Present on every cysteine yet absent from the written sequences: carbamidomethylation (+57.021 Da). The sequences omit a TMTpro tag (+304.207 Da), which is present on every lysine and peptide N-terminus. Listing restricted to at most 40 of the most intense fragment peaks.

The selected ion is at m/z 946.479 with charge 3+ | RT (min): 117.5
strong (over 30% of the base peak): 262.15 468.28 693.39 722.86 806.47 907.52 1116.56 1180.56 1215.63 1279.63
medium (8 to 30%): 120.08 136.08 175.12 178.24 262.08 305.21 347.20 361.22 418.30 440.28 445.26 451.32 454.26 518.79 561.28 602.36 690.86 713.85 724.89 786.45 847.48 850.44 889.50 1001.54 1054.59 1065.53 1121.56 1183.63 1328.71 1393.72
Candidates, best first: no reliable match

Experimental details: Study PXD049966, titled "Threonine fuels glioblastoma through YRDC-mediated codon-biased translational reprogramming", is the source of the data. The origin of the sample is Homo sapiens. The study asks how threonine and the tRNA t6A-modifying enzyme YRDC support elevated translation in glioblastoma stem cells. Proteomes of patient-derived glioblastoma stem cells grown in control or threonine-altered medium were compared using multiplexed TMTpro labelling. Recorded for this sample: strain: GSC456; material: glioblastoma stem cells; health: glioblastoma; fraction: 04. The proteins had been digested by trypsin. The instrument in this experiment was Orbitrap Fusion Lumos; ions were fragmented by HCD.